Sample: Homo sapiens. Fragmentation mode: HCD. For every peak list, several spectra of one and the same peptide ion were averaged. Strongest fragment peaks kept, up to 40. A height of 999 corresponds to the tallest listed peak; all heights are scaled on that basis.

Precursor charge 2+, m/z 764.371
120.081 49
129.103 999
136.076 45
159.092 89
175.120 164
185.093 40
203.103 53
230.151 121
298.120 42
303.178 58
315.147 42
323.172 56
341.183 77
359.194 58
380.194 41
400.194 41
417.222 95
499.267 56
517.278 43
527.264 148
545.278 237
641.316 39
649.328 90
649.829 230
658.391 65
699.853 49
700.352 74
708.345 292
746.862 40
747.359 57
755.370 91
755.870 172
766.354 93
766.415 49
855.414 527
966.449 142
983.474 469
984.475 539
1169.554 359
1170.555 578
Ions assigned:
175.120 y1 +R
303.178 y2 +Q
417.222 y3 +N
708.345 y5 +YQ
855.414 y6 +F
1169.554 y8 +WQ
649.328 y9^2 +K
699.853 y10^2 +T
359.194 b3 +ETK
545.278 b4 +W
983.474 b7 +QFY
400.194 y3-NH3
341.183 b3-H2O
527.264 b4-H2O
203.103 a2
517.278 a4
755.370 precursor-H2O^2
230.151 TK internal
315.147 WQ internal
120.081 immonium F
136.076 immonium Y
159.092 immonium W
700.352 y10^2 13C
984.475 b7 13C
Assignment: ETKWQFYQNQR [0.99]
PTMs: none; Theoretical neutral mass: 1526.7266 Da; Explained intensity: 59%; Source protein: Keratin, type II cuticular Hb5 (KRT85, P78386); Residues: 152-162; Taxon: Homo sapiens